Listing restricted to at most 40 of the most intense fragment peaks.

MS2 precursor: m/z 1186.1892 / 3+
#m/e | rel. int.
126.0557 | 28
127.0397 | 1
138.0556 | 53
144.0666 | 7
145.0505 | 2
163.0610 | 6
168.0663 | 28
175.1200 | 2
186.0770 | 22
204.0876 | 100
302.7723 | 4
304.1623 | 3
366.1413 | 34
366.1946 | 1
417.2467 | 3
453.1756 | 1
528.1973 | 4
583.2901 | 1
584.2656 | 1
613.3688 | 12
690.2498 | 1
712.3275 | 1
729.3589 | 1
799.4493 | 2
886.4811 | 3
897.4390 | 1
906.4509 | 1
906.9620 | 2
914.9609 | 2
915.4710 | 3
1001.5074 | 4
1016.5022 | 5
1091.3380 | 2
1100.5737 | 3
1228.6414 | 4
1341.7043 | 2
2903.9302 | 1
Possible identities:
- SGGNATLQVDSWPVIER carrying about 1728 Da of N-glycan of unsettled composition	fairly confident, 90%
Matched peaks: 175.1200 (y(1)), 304.1623 (y(2)), 417.2467 (y(3)), 613.3688 (y(5)), 799.4493 (y(6)), 886.4811 (y(7)), 1001.5074 (y(8)), 1100.5737 (y(9)), 1228.6414 (y(10)), 729.3589 (b(8)), 583.2901 (b(7)-H2O), 584.2656 (b(7)-NH3), 712.3275 (b(8)-NH3), 138.0556 (HexNAc fragment), 144.0666 (HexNAc fragment), 168.0663 (HexNAc-2H2O), 186.0770 (HexNAc-H2O), 204.0876 (HexNAc), 366.1413 (HexHexNAc), 528.1973 (Hex2HexNAc), 914.9609 (Y0^2), 1016.5022 (Y1^2)

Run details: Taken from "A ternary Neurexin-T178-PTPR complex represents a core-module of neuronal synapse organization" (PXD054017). Species in the dataset: Mus musculus and Rattus norvegicus. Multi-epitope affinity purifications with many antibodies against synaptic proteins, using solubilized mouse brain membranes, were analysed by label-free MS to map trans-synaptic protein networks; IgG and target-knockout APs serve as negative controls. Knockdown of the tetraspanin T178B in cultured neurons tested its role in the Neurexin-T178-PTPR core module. Enzyme used for proteolysis: trypsin. Fragmentation: HCD.